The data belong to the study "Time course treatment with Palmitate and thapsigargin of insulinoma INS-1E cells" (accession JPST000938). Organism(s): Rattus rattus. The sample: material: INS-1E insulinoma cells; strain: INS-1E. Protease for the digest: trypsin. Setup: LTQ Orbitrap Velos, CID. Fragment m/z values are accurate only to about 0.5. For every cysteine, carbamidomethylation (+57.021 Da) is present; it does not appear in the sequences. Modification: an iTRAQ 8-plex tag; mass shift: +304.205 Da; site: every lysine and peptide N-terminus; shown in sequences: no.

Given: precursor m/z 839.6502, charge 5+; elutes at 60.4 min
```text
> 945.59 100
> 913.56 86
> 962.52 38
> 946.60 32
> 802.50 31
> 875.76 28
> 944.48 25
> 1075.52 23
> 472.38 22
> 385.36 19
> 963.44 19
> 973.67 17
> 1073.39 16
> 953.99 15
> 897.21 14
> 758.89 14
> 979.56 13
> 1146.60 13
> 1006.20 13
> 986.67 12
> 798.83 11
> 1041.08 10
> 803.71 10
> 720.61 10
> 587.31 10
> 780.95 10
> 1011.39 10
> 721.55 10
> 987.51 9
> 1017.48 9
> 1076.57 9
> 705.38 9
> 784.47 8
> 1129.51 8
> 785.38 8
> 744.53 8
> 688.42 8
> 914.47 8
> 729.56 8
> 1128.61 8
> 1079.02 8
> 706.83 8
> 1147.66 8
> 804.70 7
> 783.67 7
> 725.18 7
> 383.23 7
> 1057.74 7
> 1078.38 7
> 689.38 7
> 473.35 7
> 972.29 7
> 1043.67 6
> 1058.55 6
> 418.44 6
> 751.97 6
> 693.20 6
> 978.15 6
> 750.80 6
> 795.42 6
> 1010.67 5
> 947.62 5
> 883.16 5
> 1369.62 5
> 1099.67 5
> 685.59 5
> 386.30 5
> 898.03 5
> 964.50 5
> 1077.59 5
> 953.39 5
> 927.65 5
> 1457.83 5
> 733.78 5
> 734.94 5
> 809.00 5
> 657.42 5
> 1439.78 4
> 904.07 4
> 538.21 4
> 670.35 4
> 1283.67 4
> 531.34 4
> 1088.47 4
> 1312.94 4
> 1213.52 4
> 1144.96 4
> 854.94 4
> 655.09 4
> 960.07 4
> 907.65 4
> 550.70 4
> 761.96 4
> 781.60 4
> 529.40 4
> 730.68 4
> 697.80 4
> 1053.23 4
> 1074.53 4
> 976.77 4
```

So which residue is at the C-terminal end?
R = arginine.

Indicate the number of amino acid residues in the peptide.
Length: 35 residues.

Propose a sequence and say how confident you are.
LLVVTDPRADHQPLTEASYVNLPTIALCNTDSPLR
Posterior probability: 99%

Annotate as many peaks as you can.
y3 = 385.36, y4 = 472.38, y5 = 587.31, y6 = 688.42, y7 = 802.50, y8 = 962.52, y9 = 1075.52, y10 = 1146.60, y13 = 1457.83, y18 2+ = 1017.48, y19 2+ = 1053.23, b1 = 418.44, b2 = 531.34, b4 = 729.56, b21 2+ = 1312.94, b21 3+ = 875.76, b22 3+ = 913.56, b24 3+ = 979.56, y7-H2O = 784.47, y8-H2O = 944.48, y10-H2O = 1128.61, y10-NH3 = 1129.51, y13-H2O = 1439.78, b6-H2O = 927.65, b6 or b23 3+ = 945.59, y3 M+1 = 386.30, y4 M+1 = 473.35, b4 M+1 = 730.68, y8 M+1 = 963.44, y9 M+1 = 1076.57, y10 M+1 = 1147.66

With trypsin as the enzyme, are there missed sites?
1; cleavage was missed after R8.

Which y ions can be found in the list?
y3, y4, y5, y6, y7, y8, y9, y10, y13, y18 and y19.